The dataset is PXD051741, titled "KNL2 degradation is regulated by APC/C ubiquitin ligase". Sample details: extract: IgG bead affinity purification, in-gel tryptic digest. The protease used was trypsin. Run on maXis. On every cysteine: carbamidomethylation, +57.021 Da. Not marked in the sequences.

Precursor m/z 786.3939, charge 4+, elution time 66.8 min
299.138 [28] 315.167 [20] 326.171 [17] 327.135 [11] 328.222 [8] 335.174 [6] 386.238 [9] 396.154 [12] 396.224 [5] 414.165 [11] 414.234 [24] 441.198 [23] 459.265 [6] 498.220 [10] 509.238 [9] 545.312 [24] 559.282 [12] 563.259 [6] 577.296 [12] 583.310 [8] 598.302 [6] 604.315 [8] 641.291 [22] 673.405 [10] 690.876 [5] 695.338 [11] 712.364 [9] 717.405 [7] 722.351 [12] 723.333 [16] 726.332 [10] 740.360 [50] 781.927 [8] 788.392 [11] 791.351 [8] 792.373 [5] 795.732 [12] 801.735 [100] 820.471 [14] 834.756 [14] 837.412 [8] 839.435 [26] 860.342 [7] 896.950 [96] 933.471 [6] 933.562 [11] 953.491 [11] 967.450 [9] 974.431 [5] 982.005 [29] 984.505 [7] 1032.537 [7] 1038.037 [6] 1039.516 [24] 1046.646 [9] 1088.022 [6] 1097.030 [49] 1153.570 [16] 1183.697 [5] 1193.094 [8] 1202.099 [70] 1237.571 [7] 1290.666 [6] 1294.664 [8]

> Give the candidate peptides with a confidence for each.
YYSLNVPLDDGIDDESYHLLFKPIMGK
Probability: 0.99
Close rivals: n/a

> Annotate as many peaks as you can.
335.174 is y3+ | 545.312 is y5+ | 673.405 is y6+ | 820.471 is y7+ | 933.562 is y8+ | 1046.646 is y9+ | 1183.697 is y10+ | 717.405 is y12++ | 781.927 is y13++ | 839.435 is y14++ | 896.950 is y15++ | 598.302 is y15+++ | 953.491 is y16++ | 982.005 is y17++ | 1039.516 is y18++ | 1097.030 is y19++ | 1153.570 is y20++ | 1202.099 is y21++ | 801.735 is y21+++ | 834.756 is y22+++ | 327.135 is b2+ | 414.165 is b3+ | 641.291 is b5+ | 740.360 is b6+ | 837.412 is b7+ | 1237.571 is b11+ | 1088.022 is y19-H2O++ | 1193.094 is y21-H2O++ | 396.154 is b3-H2O+ | 509.238 is b4-H2O+ | 722.351 is b6-H2O+ | 723.333 is b6-NH3+ | 933.471 is b8-NH3+ | 299.138 is a2+ | 712.364 is a6+ | 315.167 is int SLN | 326.171 is int PLD | 414.234 is int SLNV | 441.198 is int PLDD | 498.220 is int PLDDG

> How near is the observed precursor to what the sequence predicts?
Calc. m/z 786.3915, error +3.1 ppm.